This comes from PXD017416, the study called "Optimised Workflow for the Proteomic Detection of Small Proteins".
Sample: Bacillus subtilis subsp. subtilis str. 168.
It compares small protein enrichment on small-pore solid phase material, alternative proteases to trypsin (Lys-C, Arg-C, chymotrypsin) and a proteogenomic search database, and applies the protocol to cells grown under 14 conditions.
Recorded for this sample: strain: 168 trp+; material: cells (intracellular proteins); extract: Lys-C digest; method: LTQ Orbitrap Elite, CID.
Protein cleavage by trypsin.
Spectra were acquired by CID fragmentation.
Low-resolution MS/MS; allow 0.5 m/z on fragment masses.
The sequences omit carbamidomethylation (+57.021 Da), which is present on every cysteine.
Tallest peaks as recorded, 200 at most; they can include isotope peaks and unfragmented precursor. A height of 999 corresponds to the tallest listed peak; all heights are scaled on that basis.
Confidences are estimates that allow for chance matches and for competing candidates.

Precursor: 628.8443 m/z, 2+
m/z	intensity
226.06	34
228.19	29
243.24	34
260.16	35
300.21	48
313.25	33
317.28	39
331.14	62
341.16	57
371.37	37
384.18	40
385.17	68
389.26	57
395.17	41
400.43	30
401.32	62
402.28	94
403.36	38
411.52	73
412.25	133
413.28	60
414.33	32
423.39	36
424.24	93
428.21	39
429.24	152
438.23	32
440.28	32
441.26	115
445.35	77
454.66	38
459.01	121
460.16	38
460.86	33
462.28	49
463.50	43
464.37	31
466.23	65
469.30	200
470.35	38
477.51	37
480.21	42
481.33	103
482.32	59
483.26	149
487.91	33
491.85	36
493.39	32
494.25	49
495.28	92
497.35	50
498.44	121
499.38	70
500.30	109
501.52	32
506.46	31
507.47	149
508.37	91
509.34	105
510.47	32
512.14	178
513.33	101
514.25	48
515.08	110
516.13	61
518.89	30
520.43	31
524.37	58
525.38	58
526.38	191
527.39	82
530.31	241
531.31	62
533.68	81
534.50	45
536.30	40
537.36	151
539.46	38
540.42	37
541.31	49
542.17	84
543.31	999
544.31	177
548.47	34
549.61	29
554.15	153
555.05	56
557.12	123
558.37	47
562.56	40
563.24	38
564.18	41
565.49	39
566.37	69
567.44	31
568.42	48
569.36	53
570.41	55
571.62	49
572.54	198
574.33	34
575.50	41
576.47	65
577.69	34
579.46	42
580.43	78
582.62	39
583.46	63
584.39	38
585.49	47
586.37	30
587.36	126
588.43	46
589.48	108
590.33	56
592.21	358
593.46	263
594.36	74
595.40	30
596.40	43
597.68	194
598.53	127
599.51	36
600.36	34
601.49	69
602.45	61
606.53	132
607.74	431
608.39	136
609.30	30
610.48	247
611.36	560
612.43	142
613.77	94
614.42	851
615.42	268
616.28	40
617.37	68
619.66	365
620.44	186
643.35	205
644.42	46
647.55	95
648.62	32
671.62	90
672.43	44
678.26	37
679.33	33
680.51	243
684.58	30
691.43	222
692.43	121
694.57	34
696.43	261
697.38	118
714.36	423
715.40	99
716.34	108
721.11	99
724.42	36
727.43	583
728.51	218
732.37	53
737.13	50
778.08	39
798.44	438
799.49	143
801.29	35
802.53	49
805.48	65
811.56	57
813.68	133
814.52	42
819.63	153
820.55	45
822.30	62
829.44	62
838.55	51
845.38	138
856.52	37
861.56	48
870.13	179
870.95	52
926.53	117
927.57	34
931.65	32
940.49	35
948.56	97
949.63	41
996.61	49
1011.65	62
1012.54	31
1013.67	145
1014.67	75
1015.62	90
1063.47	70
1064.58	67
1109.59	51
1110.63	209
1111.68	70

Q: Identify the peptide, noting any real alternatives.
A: GSVSQALAPEAVK 0.99

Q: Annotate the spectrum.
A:
y3 317.28
y5 543.31
y6 614.42
y7 727.43
y8 798.44
y9 926.53
y10 1013.67
y10^2+ 507.47
b4 331.14
b6 530.31
b7 643.35
b8 714.36
b10 940.49
b12 1110.63
y4-NH3 429.24
b5-H2O 441.26
b8-H2O 696.43
precursor-H2O^2+ 619.66
b6 13C 531.31
y5 13C 544.31
y6 13C 615.42
b7 13C 644.42
b8 13C 715.40
y7 13C 728.51
y8 13C 799.49
y9 13C 927.57
y10 13C 1014.67
b12 13C 1111.68